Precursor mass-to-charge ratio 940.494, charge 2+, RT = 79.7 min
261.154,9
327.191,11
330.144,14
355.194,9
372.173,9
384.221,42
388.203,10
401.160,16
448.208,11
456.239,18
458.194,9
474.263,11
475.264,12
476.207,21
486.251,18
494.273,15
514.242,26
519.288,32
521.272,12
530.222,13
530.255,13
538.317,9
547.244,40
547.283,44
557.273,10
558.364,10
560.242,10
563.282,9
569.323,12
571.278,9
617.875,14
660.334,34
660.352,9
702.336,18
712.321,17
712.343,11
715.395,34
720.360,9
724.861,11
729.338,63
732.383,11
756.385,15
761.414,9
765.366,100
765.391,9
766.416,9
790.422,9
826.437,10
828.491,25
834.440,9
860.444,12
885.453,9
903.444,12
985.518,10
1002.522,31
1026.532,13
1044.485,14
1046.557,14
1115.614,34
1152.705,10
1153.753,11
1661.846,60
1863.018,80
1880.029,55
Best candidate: NVLGYPSTAVLPYSQALS (0.80)
Precursor neutral mass: 1878.973 Da
Peak labels: 384.221 [b4], 456.239 [internal-PSTAV], 476.207 [internal-PYSQ], 519.288 [a5], 530.255 [b5-NH3], 547.244 [internal-PYSQA], 547.283 [b5], 569.323 [internal-PSTAVL], 660.334 [internal-PYSQAL], 765.366 [y7], 860.444 [y8-H2O], 885.453 [b9-H2O], 903.444 [b9], 985.518 [b10-NH3], 1002.522 [b10], 1115.614 [b11], 1661.846 [b16]

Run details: Digested with trypsin.